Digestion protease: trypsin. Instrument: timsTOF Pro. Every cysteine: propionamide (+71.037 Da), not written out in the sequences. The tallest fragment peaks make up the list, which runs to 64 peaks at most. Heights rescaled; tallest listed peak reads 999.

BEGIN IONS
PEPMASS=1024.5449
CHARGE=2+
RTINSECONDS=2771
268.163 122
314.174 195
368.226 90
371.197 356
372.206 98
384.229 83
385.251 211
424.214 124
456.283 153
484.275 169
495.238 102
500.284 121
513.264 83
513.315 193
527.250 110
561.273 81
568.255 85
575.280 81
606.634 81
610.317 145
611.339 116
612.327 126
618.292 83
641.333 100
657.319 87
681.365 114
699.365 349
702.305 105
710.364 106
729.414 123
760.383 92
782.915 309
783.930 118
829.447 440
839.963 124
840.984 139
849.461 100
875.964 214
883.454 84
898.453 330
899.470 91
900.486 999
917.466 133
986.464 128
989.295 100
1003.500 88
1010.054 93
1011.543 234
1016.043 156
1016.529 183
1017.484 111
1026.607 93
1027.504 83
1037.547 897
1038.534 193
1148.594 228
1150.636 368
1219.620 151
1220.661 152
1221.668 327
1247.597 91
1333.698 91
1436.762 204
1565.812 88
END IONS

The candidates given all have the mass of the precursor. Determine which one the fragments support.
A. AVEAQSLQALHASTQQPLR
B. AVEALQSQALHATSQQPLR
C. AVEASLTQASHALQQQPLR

Choice B, AVEALQSQALHATSQQPLR. Compare the matched b and y ions: 15 for A, 19 for B and 3 for C.

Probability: 0.99
Assigned peaks: 368.226 -> y3-17; 371.197 -> b4; 385.251 -> y3; 456.283 -> a5; 484.275 -> b5; 513.315 -> y4; 610.317 -> b12(2+); 611.339 -> y11(2+); 612.327 -> b6; 681.365 -> b7-18; 699.365 -> b7; 710.364 -> y13-17(2+); 782.915 -> y14(2+); 829.447 -> y7; 883.454 -> y8-17; 898.453 -> b9; 900.486 -> y8; 1011.543 -> b10; 1016.043 -> p-17(2+); 1037.547 -> y9; 1148.594 -> b11; 1150.636 -> y10; 1219.620 -> b12; 1221.668 -> y11; 1436.762 -> y13